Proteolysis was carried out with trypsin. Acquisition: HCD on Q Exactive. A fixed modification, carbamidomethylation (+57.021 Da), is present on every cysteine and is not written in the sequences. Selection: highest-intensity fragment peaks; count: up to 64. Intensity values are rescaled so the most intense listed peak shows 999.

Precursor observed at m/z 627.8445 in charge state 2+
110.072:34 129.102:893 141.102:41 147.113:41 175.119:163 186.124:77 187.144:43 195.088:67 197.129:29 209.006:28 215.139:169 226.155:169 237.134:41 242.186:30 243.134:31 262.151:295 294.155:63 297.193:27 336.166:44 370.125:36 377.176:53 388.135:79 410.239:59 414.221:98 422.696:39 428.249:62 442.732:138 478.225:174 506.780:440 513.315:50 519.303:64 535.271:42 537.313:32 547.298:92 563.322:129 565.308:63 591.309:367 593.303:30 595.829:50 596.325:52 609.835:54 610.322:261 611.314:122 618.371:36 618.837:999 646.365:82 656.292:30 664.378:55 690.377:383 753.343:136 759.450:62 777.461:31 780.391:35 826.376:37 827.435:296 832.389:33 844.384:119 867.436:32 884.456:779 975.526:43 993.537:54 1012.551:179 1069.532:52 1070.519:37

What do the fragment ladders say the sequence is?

The precursor, m/z 627.8445 with charge state 2+, has neutral mass 1253.674 Da.

y fragments, read from the C-terminus, starting with one water and one proton (19.018):
y1 175.119: +156.101 = R
y2 262.151: +87.032 = S
y4 478.225: +216.074 = maybe D + T, or E + S; order not shown
y5 591.309: +113.084 = L/I
y6 690.377: +99.068 = V
y7 827.435: +137.058 = H
y8 884.456: +57.021 = G
y9 1012.551: +128.095 = K
Gap from the last y ion to MH+: 242.13 = maybe E + L/I, or K + N; order not shown

b series, read from the N-terminus, starting from a proton (1.007):
b2 243.134: +242.127 = maybe E + L/I, or K + N; order not shown
b4 428.249: +185.115 = maybe G + K; order not shown
b5 565.308: +137.059 = H
b6 664.378: +99.070 = V
b7 777.461: +113.083 = L/I
b9 993.537: +216.076 = maybe D + T, or E + S; order not shown
From the final b ion to the full peptide (MH+, water subtracted): 243.13 = maybe D + K, or R + S; order not shown

Putting the steps together: [gap 242.127]KGHVL[gap 216.076]SR. This is not a full sequence. L is written for L/I.

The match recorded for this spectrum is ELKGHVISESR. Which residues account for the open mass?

The gap of 242.127 is EL, calculated 242.127.
The gap of 216.076 is SE, calculated 216.075.
Its calculated mass is 1253.673 Da, and the precursor gives 1253.674.

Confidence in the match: 99%
Peak annotations: 618.837 -> p-H2O 2+ | 884.456 -> y8 | 506.780 -> y9 2+ | 690.377 -> y6 | 591.309 -> y5 | 827.435 -> y7 | 262.151 -> y2 | 1012.551 -> y9 | 478.225 -> y4 | 215.139 -> a2 | 175.119 -> y1 | 442.732 -> y8 2+ | 563.322 -> y10 2+ | 414.221 -> y7 2+ | 547.298 -> b5-H2O | 646.365 -> b6-H2O | 186.124 -> int(KG) | 195.088 -> int(GH) | 294.155 -> int(GHV) | 565.308 -> b5 | 428.249 -> b4 | 759.450 -> b7-H2O | 410.239 -> b4-H2O | 664.378 -> b6 | 993.537 -> b9 | 975.526 -> b9-H2O | 237.134 -> int(HV) | 110.072 -> immonium H | 867.436 -> y8-NH3 | 537.313 -> a5 | 243.134 -> b2 | 777.461 -> b7 | 242.186 -> int(LK)